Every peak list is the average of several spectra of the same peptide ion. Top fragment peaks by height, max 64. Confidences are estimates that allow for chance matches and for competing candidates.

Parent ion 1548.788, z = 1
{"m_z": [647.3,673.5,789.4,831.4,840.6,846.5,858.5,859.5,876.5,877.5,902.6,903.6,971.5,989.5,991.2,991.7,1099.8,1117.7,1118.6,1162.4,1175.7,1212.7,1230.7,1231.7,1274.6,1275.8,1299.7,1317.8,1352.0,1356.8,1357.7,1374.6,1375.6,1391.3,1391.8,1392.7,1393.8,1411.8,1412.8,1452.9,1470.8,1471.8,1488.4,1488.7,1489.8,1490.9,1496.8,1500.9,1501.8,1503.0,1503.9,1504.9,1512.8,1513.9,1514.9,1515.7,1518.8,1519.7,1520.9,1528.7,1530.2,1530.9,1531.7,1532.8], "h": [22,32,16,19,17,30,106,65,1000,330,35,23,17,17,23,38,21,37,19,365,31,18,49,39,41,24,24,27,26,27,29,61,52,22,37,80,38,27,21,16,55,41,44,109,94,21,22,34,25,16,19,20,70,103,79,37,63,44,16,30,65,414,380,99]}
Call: HHVALDSAASQLSGR
Confidence in the match: 99%
Modified residues: none; Theoretical neutral mass: 1547.7805 Da; Share of listed intensity explained: 40%; Source protein: Receptor expression-enhancing protein 6 (Reep6, Q5XI60); Organism: Rattus norvegicus; Order not fixed by the main ion series: H1-D6, S7-R15
Peaks accounted for:
y9-H2O: 858.5
y9-H2O 13C: 859.5
y9: 876.5
y9 13C: 877.5
parent-H2O: 1530.9

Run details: Sample organism: Rattus norvegicus. Fragmented by CID. Fragment m/z values are accurate only to about 0.5.